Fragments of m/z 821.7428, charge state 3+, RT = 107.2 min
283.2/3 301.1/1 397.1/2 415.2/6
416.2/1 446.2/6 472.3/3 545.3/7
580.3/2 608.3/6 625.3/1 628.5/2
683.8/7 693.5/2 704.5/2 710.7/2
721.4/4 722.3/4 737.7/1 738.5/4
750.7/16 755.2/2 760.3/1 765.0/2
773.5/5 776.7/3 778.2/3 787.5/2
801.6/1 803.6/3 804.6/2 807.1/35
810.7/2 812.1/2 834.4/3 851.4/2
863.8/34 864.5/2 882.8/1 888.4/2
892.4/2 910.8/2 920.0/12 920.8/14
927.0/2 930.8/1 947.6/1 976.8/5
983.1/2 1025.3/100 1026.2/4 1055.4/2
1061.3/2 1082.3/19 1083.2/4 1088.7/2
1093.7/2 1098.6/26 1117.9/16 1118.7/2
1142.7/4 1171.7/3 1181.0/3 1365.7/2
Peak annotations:
ion	m/z
b3-18	283.2
b4	415.2
b4 iso1	416.2
y5-17	472.3
b7-17	721.4
b7	738.5
y15^2	750.7
y16^2	807.1
b8-17	834.4
y17^2	863.8
y18^2	920.0
y19^2	976.8
y20^2	1025.3
y21^2	1082.3
y22^2	1117.9
Proposed sequence: [Carbamidomethyl]-GDANPILLIDEDDVTAGHAASVGR, probability 35%
Observed mass: 2462.207 Da

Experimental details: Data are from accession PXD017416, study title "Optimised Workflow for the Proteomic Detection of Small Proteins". Biological source: Bacillus subtilis subsp. subtilis str. 168. Recorded for this sample: strain: 168 trp+; material: cells; extract: trypsin digest; method: LTQ Orbitrap Elite, CID. Protein cleavage by trypsin. Fragmentation method: CID. Fragment tolerance: 0.5 m/z.